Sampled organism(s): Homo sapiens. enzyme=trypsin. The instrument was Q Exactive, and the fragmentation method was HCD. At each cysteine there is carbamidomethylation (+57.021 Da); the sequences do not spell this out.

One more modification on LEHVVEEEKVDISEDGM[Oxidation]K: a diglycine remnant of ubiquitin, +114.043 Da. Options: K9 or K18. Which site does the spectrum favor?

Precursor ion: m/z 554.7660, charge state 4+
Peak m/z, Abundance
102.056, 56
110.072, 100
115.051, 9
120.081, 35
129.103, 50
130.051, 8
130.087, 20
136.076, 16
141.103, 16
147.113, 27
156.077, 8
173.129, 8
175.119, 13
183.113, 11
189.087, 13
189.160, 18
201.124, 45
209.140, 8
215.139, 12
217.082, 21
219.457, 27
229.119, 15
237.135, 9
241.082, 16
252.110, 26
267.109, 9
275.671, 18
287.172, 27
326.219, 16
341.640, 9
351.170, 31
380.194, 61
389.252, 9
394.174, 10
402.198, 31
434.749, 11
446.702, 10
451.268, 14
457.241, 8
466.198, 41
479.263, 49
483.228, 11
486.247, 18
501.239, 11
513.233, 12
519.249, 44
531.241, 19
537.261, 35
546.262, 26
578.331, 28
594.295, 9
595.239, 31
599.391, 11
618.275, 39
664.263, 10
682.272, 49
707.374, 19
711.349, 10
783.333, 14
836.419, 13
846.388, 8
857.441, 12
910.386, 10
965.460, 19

K9 bears the modification, and the peptide is LEHVVEEEK[GG]VDISEDGM[Oxidation]K. There is a fit between y4 at 466.198, y5 at 595.239 and y6 at 682.272 and K9, and none between y4 at 466.198, y5 at 595.239 and y6 at 682.272 and K18.

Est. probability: 99%
Ion assignments: 102.06: immonium E, 110.07: immonium H, 129.10: y1-H2O, 130.09: y1-NH3, 147.11: y1, 215.14: a2, 287.17: y3-CH4SO, 341.64: y6++, 351.17: y3, 380.19: b3, 402.20: y4-CH4SO, 451.27: a4, 457.24: K[GG]VD internal, 466.20: y4, 479.26: b4, 483.23: b8++, 531.24: y5-CH4SO, 578.33: b5, 595.24: y5, 618.28: y6-CH4SO, 664.26: y6-H2O, 682.27: y6, 707.37: b6, 711.35: b11++, 836.42: b7, 846.39: y8-CH4SO, 910.39: y8, 965.46: b8